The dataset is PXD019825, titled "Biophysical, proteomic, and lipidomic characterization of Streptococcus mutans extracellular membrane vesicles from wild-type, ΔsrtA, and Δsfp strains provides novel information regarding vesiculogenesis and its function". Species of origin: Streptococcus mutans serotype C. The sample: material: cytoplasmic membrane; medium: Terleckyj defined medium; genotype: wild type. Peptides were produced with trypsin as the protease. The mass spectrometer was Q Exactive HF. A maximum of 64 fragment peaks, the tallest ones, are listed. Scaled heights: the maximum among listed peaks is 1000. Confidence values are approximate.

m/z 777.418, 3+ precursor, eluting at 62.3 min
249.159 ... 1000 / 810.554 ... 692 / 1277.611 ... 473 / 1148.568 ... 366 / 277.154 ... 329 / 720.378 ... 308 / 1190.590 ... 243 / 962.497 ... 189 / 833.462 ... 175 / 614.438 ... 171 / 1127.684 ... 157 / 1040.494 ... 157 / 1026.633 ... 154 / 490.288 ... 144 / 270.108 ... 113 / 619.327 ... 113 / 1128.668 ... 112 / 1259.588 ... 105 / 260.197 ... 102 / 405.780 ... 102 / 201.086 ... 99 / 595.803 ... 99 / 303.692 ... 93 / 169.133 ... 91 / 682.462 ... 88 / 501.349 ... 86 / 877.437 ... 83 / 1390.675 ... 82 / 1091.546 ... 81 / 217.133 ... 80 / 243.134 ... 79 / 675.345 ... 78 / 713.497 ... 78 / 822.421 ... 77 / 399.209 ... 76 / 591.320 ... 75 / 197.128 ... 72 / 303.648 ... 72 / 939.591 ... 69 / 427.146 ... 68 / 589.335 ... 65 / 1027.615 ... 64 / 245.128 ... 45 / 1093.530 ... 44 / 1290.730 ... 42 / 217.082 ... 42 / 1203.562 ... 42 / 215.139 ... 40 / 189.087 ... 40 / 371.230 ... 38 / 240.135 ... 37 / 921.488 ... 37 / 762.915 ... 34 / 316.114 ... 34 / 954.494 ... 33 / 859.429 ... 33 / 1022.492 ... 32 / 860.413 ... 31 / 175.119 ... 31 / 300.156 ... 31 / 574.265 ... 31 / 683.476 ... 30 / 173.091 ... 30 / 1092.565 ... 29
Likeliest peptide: KEIAFSNSYYTSEPVLVVRK
Certainty: very high, 99%
Elemental formula: C107H168N26O32; Monoisotopic mass: 2329.2318 Da; Bonds covered: 12 of 19; Protein: ABC transporter substrate-binding protein/permease (IGS65_006610, A0AAX1K1S9); Location: 113-132; Residues whose order the peaks leave open: K1-I3, A4-F5, S6-S8, V17-R19
Fragment assignments: b2-H2O at 240.135; b3 at 371.230; y7²⁺ at 405.780; y4 at 501.349; b5 at 589.335; y5 at 614.438; y6 at 713.497; y7 at 810.554; b8-H2O at 859.429; b8-NH3 at 860.413; b8 at 877.437; y8 at 939.591; b9-H2O at 1022.492; y9 at 1026.633; b9 at 1040.494; b19²⁺ at 1092.565; y10 at 1127.684; b10 at 1203.562; y11 at 1290.730
Apparently also in the isolation window: YLEGEEITETELK, 2+, precursor 777.38. Ions: y2 at 260.197; b2 at 277.154; y4 at 490.288; y5 at 619.327; y6 at 720.378; y7 at 833.462; y8 at 962.497; y9 at 1091.546; y10 at 1148.568; y11 at 1277.611